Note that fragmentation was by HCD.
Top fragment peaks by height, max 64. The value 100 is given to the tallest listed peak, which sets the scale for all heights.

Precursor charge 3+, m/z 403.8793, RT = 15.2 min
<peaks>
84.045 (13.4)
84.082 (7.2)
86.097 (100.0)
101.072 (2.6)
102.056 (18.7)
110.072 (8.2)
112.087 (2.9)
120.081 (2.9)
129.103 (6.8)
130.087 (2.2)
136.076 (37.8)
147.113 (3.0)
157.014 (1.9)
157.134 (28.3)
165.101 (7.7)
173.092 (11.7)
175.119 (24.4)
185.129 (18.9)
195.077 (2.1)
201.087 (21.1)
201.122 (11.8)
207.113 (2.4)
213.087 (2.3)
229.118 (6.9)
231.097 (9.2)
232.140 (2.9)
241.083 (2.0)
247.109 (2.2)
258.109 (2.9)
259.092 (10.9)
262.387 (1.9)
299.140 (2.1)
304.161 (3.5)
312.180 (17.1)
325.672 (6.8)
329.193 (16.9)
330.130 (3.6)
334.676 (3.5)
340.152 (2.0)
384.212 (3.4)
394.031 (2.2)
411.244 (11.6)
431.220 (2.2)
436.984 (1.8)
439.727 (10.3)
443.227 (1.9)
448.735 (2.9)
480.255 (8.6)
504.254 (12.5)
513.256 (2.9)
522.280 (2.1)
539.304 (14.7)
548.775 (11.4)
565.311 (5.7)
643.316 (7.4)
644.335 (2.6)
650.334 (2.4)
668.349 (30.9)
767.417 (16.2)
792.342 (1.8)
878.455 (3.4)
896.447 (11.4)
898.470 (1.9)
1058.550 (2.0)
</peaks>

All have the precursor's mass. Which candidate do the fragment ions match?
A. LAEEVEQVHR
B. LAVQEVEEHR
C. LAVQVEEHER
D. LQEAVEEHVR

A (LAEEVEQVHR).

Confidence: confident
Ion assignments: 84.045 [imm(E-H2O)], 86.097 [imm(L/I)], 101.072 [imm(Q)], 102.056 [imm(E)], 110.072 [imm(H)], 112.087 [imm(R-NH3)], 157.134 [a2], 173.092 [AE-CO internal], 175.119 [y1], 185.129 [b2], 201.087 [AE internal], 201.122 [EV-CO internal], 229.118 [EV internal], 231.097 [EE-CO internal], 241.083 [EE-H2O internal], 258.109 [EQ internal], 259.092 [EE internal], 312.180 [y2], 325.672 [y5-H2O^2], 330.130 [AEE internal], 334.676 [y5^2], 384.212 [y6^2], 411.244 [y3], 439.727 [y7-H2O^2], 448.735 [y7^2], 504.254 [y8-H2O^2], 513.256 [y8^2], 522.280 [y4-NH3], 539.304 [y4], 548.775 [y9^2], 650.334 [y5-H2O], 668.349 [y5], 767.417 [y6], 878.455 [y7-H2O], 896.447 [y7]